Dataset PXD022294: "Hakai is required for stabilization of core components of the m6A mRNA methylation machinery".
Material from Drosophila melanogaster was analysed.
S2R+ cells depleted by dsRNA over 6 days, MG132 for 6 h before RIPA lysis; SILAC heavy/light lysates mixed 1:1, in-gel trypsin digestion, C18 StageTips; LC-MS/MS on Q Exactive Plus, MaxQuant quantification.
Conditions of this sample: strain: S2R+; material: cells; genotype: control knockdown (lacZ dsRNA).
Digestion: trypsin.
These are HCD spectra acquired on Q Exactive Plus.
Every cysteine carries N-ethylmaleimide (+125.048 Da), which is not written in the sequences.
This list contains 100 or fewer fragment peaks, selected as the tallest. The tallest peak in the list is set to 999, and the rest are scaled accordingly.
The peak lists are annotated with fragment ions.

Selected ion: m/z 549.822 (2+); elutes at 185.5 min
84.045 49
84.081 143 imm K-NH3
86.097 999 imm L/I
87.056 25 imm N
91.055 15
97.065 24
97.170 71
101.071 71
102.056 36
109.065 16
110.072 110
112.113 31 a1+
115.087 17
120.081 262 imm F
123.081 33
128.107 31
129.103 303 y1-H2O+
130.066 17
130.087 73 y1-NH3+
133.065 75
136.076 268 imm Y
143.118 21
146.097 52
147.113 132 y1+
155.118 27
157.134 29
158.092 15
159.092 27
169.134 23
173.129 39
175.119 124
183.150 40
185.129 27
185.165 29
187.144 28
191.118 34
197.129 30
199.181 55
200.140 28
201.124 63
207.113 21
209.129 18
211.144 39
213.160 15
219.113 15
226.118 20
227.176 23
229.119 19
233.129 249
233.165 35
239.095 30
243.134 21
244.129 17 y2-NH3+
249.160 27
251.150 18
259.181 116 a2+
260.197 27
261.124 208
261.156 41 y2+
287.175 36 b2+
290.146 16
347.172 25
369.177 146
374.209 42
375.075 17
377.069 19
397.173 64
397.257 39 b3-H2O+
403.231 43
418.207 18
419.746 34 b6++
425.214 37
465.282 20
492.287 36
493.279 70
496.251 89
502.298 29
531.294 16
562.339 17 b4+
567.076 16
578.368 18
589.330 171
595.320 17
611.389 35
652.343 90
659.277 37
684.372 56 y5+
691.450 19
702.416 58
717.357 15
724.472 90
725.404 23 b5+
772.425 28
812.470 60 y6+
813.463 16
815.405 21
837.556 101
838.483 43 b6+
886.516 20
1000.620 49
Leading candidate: (+26.02)-IFKFYLNK
Probability correct: 45%
Other candidates: -